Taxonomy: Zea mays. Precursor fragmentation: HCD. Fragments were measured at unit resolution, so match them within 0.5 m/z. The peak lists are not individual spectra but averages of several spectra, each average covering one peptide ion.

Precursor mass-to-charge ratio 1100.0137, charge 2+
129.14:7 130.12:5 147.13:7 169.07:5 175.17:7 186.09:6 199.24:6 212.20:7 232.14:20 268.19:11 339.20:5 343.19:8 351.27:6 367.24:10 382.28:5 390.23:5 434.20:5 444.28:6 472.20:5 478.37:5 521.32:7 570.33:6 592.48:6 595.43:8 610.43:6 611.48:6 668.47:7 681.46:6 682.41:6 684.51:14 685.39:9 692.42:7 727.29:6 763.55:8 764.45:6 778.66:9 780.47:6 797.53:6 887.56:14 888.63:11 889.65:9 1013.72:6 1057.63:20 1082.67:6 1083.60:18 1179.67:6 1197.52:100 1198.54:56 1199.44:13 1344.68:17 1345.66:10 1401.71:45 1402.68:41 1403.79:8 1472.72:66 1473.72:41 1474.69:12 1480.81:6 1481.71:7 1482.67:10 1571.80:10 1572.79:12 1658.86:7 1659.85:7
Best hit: LDNPTSVAGFPSSEIYSSDGR
Confidence in the match: near certain
Calculated monoisotopic mass: 2198.0128 Da
Intensity explained: 57%
Order not fixed by the main ion series: L1-N3, P4-T5, P11-E14, S18-D19
Explained peaks:
ion	m/z
y1	175.17
y2	232.14
b3	343.19
y4	434.20
y5	521.32
b6-H2O	610.43
y6	684.51
y13-H2O++	692.42
b7	727.29
y7	797.53
y10-NH3	1083.60
y11-H2O	1179.67
y11	1197.52
y11 isotope	1198.54
y12	1344.68
y12 isotope	1345.66
y13	1401.71
y14	1472.72
y14 isotope	1473.72
y15	1571.80
y16	1658.86
y16 isotope	1659.85